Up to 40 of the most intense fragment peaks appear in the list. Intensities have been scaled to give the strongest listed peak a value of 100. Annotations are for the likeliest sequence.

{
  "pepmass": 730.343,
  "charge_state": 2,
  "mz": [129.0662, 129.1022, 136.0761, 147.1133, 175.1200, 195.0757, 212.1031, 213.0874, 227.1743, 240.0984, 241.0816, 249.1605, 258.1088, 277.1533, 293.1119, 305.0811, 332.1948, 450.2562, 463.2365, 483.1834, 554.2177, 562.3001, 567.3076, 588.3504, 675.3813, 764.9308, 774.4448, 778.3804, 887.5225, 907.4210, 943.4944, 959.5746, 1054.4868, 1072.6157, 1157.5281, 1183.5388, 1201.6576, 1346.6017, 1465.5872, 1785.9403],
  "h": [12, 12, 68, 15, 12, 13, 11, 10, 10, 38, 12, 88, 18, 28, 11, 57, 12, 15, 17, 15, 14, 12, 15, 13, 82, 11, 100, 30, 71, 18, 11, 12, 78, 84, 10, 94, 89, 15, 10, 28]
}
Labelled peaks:
- 1183.5388: y10
- 249.1605: a2
- 1054.4868: y9
- 136.0761: immonium Y
- 778.3804: y7
- 277.1533: b2
- 907.4210: y8
- 463.2365: y4
- 147.1133: y1
- 1346.6017: y11
- 332.1948: y3
- 129.1022: y1-H2O
- 562.3001: y5
Interpretation: IYEFESEVMGQK
Match confidence: high, 99%
Mods: none; Formula: C65H98N14O22S; Calculated mass: 1458.6701 Da; Matched intensity: 38%; Cleavages seen: 9 of 11; Precursor neutral mass: 1458.671 Da

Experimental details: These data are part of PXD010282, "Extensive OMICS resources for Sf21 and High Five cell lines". Species listed for the study: Spodoptera frugiperda and Trichoplusia ni. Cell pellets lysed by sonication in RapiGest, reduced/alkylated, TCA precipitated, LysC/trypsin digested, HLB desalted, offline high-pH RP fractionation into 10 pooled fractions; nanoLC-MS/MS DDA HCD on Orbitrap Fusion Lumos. Digestion of the proteins employed trypsin. Peaks come from MaxQuant's processed lists, in which most multiply charged fragments are given as 1+.